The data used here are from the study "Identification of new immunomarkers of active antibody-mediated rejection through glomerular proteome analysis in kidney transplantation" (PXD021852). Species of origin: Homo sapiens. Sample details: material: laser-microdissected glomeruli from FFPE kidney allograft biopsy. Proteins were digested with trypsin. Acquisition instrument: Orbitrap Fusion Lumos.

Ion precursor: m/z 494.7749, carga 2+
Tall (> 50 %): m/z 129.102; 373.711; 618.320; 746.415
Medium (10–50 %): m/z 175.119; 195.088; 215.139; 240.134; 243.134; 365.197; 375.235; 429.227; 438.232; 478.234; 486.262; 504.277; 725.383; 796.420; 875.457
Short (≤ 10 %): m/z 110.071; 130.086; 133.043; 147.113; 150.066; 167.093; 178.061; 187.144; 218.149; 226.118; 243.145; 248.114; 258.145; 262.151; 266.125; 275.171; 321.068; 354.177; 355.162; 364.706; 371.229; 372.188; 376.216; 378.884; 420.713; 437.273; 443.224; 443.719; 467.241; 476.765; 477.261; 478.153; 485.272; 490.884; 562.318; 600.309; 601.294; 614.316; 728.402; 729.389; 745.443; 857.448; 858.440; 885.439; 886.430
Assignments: 175.119 [y1 +R] | 262.151 [y2 +S] | 375.235 [y3 +L] | 504.277 [y4 +E] | 618.320 [y5 +N] | 746.415 [y6 +K] | 373.711 [y6++] | 875.457 [y7 +E] | 438.232 [y7++] | 243.134 [b2 +IE] | 371.229 [b3 +K] | 485.272 [b4 +N] | 614.316 [b5 +E] | 600.309 [y5-H2O] | 601.294 [y5-NH3] | 728.402 [y6-H2O] | 729.389 [y6-NH3] | 364.706 [y6-H2O++] | 365.197 [y6-NH3++] | 857.448 [y7-H2O] | 429.227 [y7-H2O++] | 796.420 [b7-H2O] | 215.139 [a2] | 486.262 [p-NH3++] | 240.134 [int. EK-H2O] | 243.145 [int. KN] | 258.145 [int. EK] | 354.177 [int. EKN-H2O] | 372.188 [int. EKN]
Ranking:
#1 IEKNELSR 0.99
Error: +0.3 ppm | Share of listed intensity explained: 75% | Backbone bonds with an ion: 7 of 7 | Protein: Leucine-rich repeat-containing protein 15 (LRRC15, Q8TF66) | Measured neutral mass: 987.535 Da | Residues whose order the peaks leave open: none